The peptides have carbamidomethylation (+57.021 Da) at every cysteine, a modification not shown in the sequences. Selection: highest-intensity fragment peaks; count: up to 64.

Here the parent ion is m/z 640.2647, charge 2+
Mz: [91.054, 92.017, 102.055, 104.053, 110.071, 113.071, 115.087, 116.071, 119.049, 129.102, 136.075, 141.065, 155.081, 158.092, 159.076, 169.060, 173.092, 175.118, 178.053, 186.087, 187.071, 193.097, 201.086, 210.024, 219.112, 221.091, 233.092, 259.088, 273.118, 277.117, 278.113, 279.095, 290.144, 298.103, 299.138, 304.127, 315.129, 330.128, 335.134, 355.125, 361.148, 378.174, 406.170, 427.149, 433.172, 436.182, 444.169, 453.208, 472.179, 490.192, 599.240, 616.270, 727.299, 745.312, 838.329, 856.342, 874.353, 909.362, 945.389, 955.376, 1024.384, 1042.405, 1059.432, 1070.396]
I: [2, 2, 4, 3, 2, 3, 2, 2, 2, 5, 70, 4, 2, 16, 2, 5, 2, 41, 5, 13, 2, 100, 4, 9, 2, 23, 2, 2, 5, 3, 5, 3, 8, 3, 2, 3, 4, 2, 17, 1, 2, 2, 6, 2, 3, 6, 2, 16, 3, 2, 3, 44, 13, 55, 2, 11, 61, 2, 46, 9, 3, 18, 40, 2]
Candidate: GYNAQ[+0.9840]EYYDR, 0.99
Modified residues: deamidation on Q5
Formula: C56H74N14O21
Calculated monoisotopic mass: 1278.5153 Da
Precursor mass error: -0.4 ppm
Explained intensity: 87%
Cleavages seen: 8 of 9
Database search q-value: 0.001
Residues whose order the peaks leave open: G1-Y2
Peak assignments:
  175.118 y1 +R
  290.144 y2 +D
  453.208 y3 +Y
  616.270 y4 +Y
  745.312 y5 +E
  874.353 y6 +Q[+0.9840]
  945.389 y7 +A
  1059.432 y8 +N
  221.091 b2 +GY
  335.134 b3 +N
  406.170 b4 +A
  158.092 y1-NH3
  273.118 y2-NH3
  436.182 y3-NH3
  599.240 y4-NH3
  727.299 y5-H2O
  856.342 y6-H2O
  1042.405 y8-NH3
  193.097 a2
  378.174 a4
  173.092 AQ[+0.9840]-CO internal
  186.087 NA internal
  201.086 AQ[+0.9840] internal
  278.113 YN internal
  279.095 YD internal
  315.129 NAQ[+0.9840] internal
  330.128 AQ[+0.9840]E internal
  444.169 NAQ[+0.9840]E internal
  102.055 imm. E
  136.075 imm. Y

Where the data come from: The sample originates from Homo sapiens. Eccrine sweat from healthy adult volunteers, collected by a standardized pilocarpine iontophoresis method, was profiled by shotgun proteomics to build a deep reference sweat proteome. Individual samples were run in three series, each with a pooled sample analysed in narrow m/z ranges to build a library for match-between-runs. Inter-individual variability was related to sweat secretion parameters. Sample details: material: eccrine sweat; clinical group: healthy. Digestion: trypsin. The mass spectrometer used for acquisition was Q Exactive Plus. Fragment peaks have been charge-reduced to 1+ wherever their charge could be determined.